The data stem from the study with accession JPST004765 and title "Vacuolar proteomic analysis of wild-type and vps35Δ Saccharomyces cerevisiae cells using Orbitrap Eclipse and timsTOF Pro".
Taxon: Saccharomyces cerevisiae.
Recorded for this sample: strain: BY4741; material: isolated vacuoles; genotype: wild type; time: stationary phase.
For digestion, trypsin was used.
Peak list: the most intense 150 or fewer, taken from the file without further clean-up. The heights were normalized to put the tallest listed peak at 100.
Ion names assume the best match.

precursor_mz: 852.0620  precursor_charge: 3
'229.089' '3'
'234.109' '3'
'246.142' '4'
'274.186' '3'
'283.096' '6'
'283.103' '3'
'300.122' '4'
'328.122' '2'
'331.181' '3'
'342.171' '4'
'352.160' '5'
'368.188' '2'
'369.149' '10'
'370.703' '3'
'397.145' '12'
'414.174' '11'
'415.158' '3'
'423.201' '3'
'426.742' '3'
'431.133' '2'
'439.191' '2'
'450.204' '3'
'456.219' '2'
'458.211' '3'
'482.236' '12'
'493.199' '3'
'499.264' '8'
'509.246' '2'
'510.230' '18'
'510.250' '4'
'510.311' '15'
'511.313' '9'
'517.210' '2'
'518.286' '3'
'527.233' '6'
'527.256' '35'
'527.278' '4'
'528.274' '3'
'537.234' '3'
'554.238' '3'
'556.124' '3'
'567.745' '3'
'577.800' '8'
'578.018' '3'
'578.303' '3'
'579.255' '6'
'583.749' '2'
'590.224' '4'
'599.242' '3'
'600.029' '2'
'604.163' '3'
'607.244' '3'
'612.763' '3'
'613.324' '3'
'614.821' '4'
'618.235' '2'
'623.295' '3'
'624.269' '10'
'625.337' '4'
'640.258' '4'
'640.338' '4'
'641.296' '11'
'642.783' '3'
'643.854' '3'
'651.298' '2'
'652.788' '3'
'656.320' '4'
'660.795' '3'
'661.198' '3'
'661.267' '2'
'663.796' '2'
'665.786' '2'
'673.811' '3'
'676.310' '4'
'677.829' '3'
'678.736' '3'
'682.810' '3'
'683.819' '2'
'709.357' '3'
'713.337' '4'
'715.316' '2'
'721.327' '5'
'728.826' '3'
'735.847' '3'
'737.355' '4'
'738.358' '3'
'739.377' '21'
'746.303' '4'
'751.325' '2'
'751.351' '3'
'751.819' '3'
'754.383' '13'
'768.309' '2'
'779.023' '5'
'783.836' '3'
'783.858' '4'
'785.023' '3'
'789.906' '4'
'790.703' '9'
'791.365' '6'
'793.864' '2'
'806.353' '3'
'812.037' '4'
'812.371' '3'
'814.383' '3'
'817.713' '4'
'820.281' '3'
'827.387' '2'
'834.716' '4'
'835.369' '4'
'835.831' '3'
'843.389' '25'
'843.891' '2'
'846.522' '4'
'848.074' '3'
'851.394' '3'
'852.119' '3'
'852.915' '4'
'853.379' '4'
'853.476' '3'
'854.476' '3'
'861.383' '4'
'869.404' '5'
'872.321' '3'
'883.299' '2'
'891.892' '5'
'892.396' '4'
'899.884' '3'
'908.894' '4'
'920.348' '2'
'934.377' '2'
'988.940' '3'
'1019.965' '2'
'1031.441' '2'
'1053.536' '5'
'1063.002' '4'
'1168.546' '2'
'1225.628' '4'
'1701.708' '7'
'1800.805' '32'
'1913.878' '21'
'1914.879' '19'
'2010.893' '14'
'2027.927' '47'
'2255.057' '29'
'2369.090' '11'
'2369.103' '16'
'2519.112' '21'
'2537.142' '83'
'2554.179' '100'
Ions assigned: y2 274.186, b3-NH3 283.103, int. DVH 352.160, b4-NH3 397.145, b4 414.174, y7^2 426.742, int. NNLN 456.219, a5 499.264, b5-H2O 509.246, b5-NH3 510.230, y4 510.311, y4 M+1 511.313, b5 527.256, y9^2 527.278, y10^2 577.800, y10^2 M+1 578.303, y11^2 613.324, b6-H2O 623.295, b6-NH3 624.269, y5 625.337, b6 641.296, y12^2 677.829, b7-NH3 737.355, b7-NH3 M+1 738.358, y6 739.377, b7 754.383, y14-H2O^2 783.858, y15^2 843.389, y15^2 M+1 843.891, b8 869.404, y16-H2O^2 891.892, y16-H2O^2 M+1 892.396, y9 1053.536, y11 1225.628, y16 1800.805, y17 1913.878, y17 M+1 1914.879, y18-NH3 2010.893, y18 2027.927, y20 2255.057, y21 2369.103, parent 2554.179
Potential peptides:
  NANNLNLDTDDEATSNINDVHVR (prob. 0.99)
Modified residues: none
Molecular formula: C102H164N34O43
Bond coverage: 16 of 22
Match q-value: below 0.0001
Source protein: Uncharacterized protein YMR160W (YMR160W, Q03823)
Location: 511-533
Species: Saccharomyces cerevisiae
Precursor neutral mass: 2553.164 Da
Residues whose order the peaks leave open: N1-A2, T9-D11, S15-N16, V20-H21, V22-R23